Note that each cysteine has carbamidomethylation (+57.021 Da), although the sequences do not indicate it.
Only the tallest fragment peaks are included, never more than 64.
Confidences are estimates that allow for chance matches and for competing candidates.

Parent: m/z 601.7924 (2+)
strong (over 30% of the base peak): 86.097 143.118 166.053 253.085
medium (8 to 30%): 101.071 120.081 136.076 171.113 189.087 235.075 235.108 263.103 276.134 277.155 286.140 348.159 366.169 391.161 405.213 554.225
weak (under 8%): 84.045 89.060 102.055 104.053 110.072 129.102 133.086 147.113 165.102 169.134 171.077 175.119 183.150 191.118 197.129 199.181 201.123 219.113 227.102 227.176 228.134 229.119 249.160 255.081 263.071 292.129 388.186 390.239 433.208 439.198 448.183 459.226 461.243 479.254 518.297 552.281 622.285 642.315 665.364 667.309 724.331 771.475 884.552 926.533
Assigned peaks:
y1	166.053
y2	253.085
y3	366.169
y4	479.254
y5	642.315
b2	171.113
b3	286.140
b4	433.208
b6	724.331
y1-CH4SO	102.055
y2-CH4SO	189.087
y2-H2O	235.075
y3-H2O	348.159
y4-H2O	461.243
a2	143.118
a4	405.213
internal LL-CO	199.181
internal LS	201.123
internal LL	227.176
internal ID	229.119
internal DF-CO	235.108
internal YL-CO	249.160
internal DF	263.103
internal FQ	276.134
internal YL	277.155
internal QY	292.129
internal YLL	390.239
internal DFQ	391.161
internal FQY	439.198
internal QYLL	518.297
internal FQYL	552.281
internal DFQY	554.225
immonium Q-NH3	84.045
immonium L/I	86.097
immonium Q	101.071
immonium M	104.053
immonium F	120.081
immonium Y	136.076
Peptide: GIDFQYLLSM(ox)
P(correct): 99%
Modified residues: oxidation on M10; Chemical formula: C55H83N11O17S; Calculated monoisotopic mass: 1201.5689 Da; Precursor mass error: +1.1 ppm; Intensity explained: 86%; Cleavages seen: 8 of 9; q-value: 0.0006; Taxon: Cupriavidus necator; Neutral mass: 1201.570 Da; Order taken from the database: G1-I2

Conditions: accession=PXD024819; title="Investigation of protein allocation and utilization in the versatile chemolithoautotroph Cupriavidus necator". The sample was prepared from Cupriavidus necator H16. Recorded for this sample: strain: H16 (DSM 428); genome: GCA_000009285.2; material: whole cells; setting: chemostat steady state; medium: minimal medium, ammonium limitation (fructose carbon source); dilution rate: 0.25 per hour. Proteolysis: trypsin. The mass spectrometer used was Q Exactive HF, with HCD as the fragmentation method.